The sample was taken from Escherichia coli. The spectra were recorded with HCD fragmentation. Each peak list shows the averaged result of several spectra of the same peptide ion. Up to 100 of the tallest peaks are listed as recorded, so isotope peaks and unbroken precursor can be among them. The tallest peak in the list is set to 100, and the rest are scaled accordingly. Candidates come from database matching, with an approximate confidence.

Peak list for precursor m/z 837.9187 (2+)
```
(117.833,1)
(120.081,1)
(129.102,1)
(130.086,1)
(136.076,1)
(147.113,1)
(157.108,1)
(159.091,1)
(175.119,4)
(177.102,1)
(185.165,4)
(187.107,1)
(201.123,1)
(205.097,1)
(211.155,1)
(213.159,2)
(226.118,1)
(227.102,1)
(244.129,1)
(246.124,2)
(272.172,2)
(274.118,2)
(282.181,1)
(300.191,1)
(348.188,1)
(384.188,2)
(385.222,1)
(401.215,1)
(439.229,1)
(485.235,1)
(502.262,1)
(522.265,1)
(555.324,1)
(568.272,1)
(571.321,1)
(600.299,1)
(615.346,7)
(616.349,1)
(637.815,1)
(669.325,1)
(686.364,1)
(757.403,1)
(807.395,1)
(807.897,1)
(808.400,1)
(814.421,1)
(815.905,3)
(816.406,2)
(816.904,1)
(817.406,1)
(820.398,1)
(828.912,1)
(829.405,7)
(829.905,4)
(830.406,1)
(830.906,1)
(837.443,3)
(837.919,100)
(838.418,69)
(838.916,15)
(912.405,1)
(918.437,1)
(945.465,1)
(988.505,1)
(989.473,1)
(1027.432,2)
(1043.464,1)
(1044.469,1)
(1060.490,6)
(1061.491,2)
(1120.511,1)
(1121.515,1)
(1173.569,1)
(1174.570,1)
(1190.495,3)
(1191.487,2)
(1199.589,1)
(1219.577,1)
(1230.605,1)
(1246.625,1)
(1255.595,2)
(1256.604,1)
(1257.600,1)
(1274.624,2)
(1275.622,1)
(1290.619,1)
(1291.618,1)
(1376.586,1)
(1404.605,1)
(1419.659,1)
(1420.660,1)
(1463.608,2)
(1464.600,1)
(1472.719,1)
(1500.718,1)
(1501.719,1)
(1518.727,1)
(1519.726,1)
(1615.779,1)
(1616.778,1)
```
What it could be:
  RVEAVMAGMDITPER (very high)
Modifications: none; Formula: C69H119N21O23S2; Source protein: Putative ABC transporter arginine-binding protein 2 (artI, P30859); Residues: 80-94; Organism: Escherichia coli; Order taken from the database: P13-E14
Peak annotations:
ion	m/z
y1-H2O+	157.11
y1+	175.12
int(PE)	227.10
y3-NH3+	384.19
b3+	385.22
y3+	401.22
b4-NH3+	439.23
y4-NH3+	485.24
y4+	502.26
b5+	555.32
y5+	615.35
y5+ M+1	616.35
b12++	637.82
b6+	686.36
b7+	757.40
b8+	814.42
precursor-H2O++	828.91
precursor-NH3++	829.41
precursor-NH3++ M+1	829.91
precursor-NH3++ M+2	830.41
precursor-NH3++ M+3	830.91
precursor++	837.92
precursor++ M+1	838.42
precursor++ M+2	838.92
y8+	918.44
b9+	945.47
y9+	989.47
b10-NH3+	1043.46
b10-NH3+ M+1	1044.47
b10+	1060.49
b10+ M+1	1061.49
y10+	1120.51
y10+ M+1	1121.52
b11+	1173.57
b11+ M+1	1174.57
y11+	1219.58
a12+	1246.63
b12+	1274.62
b12+ M+1	1275.62
y12+	1290.62
y12+ M+1	1291.62
y13+	1419.66
y13+ M+1	1420.66
a14+	1472.72
b14+	1500.72
b14+ M+1	1501.72
y14+	1518.73
y14+ M+1	1519.73